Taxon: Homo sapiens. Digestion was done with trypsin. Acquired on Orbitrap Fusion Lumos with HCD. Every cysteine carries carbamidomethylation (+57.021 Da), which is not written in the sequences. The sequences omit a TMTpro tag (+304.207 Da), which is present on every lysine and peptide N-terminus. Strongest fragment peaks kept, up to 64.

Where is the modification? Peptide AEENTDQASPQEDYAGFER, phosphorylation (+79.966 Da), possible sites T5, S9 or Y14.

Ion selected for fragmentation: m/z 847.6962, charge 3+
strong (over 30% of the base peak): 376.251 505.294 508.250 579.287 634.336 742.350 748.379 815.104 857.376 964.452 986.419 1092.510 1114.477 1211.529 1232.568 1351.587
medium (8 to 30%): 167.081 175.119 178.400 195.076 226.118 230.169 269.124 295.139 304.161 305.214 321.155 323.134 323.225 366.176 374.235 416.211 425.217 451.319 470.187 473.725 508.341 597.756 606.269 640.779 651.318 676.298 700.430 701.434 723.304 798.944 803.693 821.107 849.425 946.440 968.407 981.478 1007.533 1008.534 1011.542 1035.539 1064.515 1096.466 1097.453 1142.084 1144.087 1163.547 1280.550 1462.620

The modification resides on S9; written in full, AEENTDQAS[Phospho]PQEDYAGFER. b5+ at 849.425, b6+ at 964.452 and b7+ at 1092.510: consistent with S9, not with T5. Ion evidence (y6+ at 742.350, y8+ at 986.419 and y10+ at 1211.529) fits S9, not Y14.

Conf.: secure
Fragment matches: 964.452 = b6+, 986.419 = y8+, 742.350 = y6+, 1211.529 = y10+, 748.379 = b4+, 634.336 = b3+, 857.376 = y7+, 1092.510 = b7+, 1351.587 = y12-H3PO4+, 1114.477 = y9+, 508.250 = y4+, 505.294 = b2+, 1232.568 = b9-H3PO4+, 579.287 = y5+, 376.251 = b1+, 1097.453 = y9-NH3+, 1280.550 = y11-H3PO4+, 175.119 = y1+, 849.425 = b5+, 226.118 = y3++, 606.269 = y10++, 640.779 = y11-H3PO4++, 968.407 = y8-H2O+, 304.161 = y2+, 305.214 = tag ion, 676.298 = y12-H3PO4++, 1064.515 = a7+, 1163.547 = b8+, 597.756 = y10-NH3++, 1096.466 = y9-H2O+, 946.440 = b6-H2O+, 470.187 = internal PQED